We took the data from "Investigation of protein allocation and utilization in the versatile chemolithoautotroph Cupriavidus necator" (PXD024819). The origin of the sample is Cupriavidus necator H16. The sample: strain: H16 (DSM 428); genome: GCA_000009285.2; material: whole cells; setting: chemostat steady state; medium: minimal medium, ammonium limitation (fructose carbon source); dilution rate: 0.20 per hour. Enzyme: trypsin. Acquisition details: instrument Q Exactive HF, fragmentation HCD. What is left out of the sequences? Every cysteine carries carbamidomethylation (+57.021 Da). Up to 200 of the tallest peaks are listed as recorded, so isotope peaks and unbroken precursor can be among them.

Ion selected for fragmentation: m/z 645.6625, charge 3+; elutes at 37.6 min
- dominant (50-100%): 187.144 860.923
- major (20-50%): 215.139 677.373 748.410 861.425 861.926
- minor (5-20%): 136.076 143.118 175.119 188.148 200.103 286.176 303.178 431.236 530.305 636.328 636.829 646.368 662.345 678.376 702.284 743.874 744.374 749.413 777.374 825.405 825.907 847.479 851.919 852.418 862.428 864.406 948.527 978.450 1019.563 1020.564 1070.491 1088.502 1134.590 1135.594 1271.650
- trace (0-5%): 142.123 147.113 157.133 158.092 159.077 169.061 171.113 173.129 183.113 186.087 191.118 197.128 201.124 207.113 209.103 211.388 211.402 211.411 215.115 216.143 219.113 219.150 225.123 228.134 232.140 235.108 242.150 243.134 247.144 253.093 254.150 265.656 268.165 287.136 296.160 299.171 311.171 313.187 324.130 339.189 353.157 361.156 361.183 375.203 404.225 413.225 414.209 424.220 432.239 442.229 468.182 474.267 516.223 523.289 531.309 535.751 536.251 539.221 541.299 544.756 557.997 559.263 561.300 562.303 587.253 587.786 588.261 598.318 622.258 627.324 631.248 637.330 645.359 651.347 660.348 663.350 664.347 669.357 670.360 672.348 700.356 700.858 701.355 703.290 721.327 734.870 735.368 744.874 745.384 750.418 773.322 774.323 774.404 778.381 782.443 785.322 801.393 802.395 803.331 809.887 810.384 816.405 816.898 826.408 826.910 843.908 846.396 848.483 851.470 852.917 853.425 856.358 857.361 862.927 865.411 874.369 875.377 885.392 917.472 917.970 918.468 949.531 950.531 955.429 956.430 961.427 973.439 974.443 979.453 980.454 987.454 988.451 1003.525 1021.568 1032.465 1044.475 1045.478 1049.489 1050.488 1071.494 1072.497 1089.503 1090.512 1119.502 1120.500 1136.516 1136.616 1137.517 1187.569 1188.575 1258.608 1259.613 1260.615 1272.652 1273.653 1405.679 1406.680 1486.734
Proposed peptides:
1. TLAYSGAHDATVAFVQAGR 99%
Modified residues: none; Formula: C85H131N25O27; Calculated monoisotopic mass: 1933.9646 Da; Error: +0.5 ppm; Matched intensity: 79%; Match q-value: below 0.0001; Order taken from the database: G6-A7
Ions assigned: 187.14 a(2) | 860.92 y(17)++ | 861.43 y(17)++ isotope | 215.14 b(2) | 748.41 y(7) | 861.93 y(17)++ 2nd isotope | 677.37 y(6) | 431.24 y(4) | 530.31 y(5) | 825.41 y(16)++ | 1134.59 y(11) | 825.91 y(16)++ isotope | 743.87 y(15)++ | 948.53 y(9) | 1019.56 y(10) | 749.41 y(7) isotope | 286.18 b(3) | 636.33 y(12)++ | 1135.59 y(11) isotope | 847.48 y(8) | 744.37 y(15)++ isotope | 188.15 a(2) isotope | 678.38 y(6) isotope | 636.83 y(12)++ isotope | 862.43 y(17)++ 3rd isotope | 1020.56 y(10) isotope | 1088.50 b(11) | 175.12 y(1) | 303.18 y(3) | 851.92 y(17)-H2O++ | 852.42 y(17)-H2O++ isotope | 1070.49 b(11)-H2O | 1271.65 y(12) | 143.12 internal VA-CO | 136.08 imm. Y | 200.10 internal QA | 949.53 y(9) isotope | 826.41 y(16)++ 2nd isotope | 1258.61 b(13) | 216.14 b(2) isotope | 531.31 y(5) isotope | 1089.50 b(11) isotope | 744.87 y(15)++ 2nd isotope | 700.36 y(14)++ | 1071.49 b(11)-H2O isotope | 1272.65 y(12) isotope | 848.48 y(8) isotope | 700.86 y(14)++ isotope | 432.24 y(4) isotope | 232.14 y(2) | 987.45 b(10) | 253.09 internal HD | 171.11 internal VA | 1259.61 b(13) isotope | 852.92 y(17)-H2O++ 2nd isotope | 173.13 internal TV-CO | 637.33 y(12)++ 2nd isotope | 535.75 b(11)-H2O++ | 750.42 y(7) 2nd isotope | 207.11 internal AY-CO | 801.39 b(8) | 816.41 y(16)-H2O++ | 544.76 b(11)++ | 413.23 y(4)-H2O | 201.12 internal TV | 918.47 y(18)++ 2nd isotope | 228.13 internal VQ | 197.13 b(2)-H2O | 191.12 internal AF-CO | 853.43 y(17)-H2O++ 3rd isotope | 1021.57 y(10) 2nd isotope | 353.16 internal SGAH | 414.21 y(4)-NH3 | 1090.51 b(11) 2nd isotope | 235.11 internal AY | 826.91 y(16)++ 3rd isotope | 265.66 y(5)++ | 950.53 y(9) 2nd isotope | 268.17 b(3)-H2O | 219.15 internal FV-CO | 219.11 internal AF | 627.32 y(12)-H2O++ | 735.37 y(15)-H2O++ isotope | 1187.57 b(12) | 701.36 y(14)++ 2nd isotope | 734.87 y(15)-H2O++ | 158.09 y(1)-NH3 | 1273.65 y(12) 2nd isotope | 802.40 b(8) isotope | 536.25 b(11)-H2O++ isotope | 1072.50 b(11)-H2O 2nd isotope | 917.47 y(18)++ | 917.97 y(18)++ isotope | 1406.68 b(14) isotope | 1260.62 b(13) 2nd isotope | 215.12 y(2)-NH3 | 1188.58 b(12) isotope | 988.45 b(10) isotope | 209.10 internal AH | 1405.68 b(14) | 183.11 internal TV-H2O | 299.17 internal VQA | 339.19 y(6)++ | 324.13 internal AHD | 1486.73 y(15) | 660.35 y(6)-NH3 | 247.14 internal FV | 843.91 b(17)-NH3++ | 375.20 internal FVQ